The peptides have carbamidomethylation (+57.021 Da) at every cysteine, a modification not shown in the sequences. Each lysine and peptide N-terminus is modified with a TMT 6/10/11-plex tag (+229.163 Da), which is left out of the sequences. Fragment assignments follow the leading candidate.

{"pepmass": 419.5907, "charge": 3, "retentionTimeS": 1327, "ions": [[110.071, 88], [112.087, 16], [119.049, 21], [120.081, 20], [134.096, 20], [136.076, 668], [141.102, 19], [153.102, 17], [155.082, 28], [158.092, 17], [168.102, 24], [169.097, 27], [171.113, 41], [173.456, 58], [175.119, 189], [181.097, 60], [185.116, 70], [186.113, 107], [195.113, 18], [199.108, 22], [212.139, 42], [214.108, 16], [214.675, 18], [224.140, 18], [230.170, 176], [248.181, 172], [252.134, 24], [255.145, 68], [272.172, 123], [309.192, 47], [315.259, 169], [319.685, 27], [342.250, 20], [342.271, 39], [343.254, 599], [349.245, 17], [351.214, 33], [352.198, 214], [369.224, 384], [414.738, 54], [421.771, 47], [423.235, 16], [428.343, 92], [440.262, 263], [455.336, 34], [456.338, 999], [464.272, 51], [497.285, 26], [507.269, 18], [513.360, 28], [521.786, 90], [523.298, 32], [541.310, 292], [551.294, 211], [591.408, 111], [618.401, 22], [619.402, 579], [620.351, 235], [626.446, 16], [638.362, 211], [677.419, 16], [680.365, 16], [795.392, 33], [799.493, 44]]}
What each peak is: 175.119: y1 +R | 272.172: y2 +P | 369.224: y3 +P | 185.116: y3(2+) | 440.262: y4 +A | 541.310: y5 +T | 638.362: y6 +P | 319.685: y6(2+) | 343.254: b1 +I | 456.338: b2 +I | 619.402: b3 +Y | 158.092: y1-NH3 | 255.145: y2-NH3 | 351.214: y3-H2O | 352.198: y3-NH3 | 423.235: y4-NH3 | 523.298: y5-H2O | 620.351: y6-H2O | 799.493: b5-H2O | 315.259: a1 | 428.343: a2 | 591.408: a3 | 141.102: int(AP-CO) | 169.097: int(AP) | 171.113: int(PT-CO) | 181.097: int(PT-H2O) | 195.113: int(PP) | 199.108: int(PT) | 112.087: Imm-R-NH3 | 136.076: Imm-Y | 230.170: intact tag
Candidate: IIYPTAPPR (99%)
Theoretical neutral mass: 1255.7491 Da | Precursor error: +0.9 ppm | Cleavages seen: 8 of 8 | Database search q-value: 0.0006 | Order not shown by the fragments: none

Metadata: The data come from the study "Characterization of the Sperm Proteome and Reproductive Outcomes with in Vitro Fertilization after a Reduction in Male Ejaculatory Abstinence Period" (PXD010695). Organism of origin: Homo sapiens. Sample details: material: sperm from semen; clinical group: normal. Proteins were digested with trypsin. The instrument in this experiment was Orbitrap Fusion; ions were fragmented by HCD.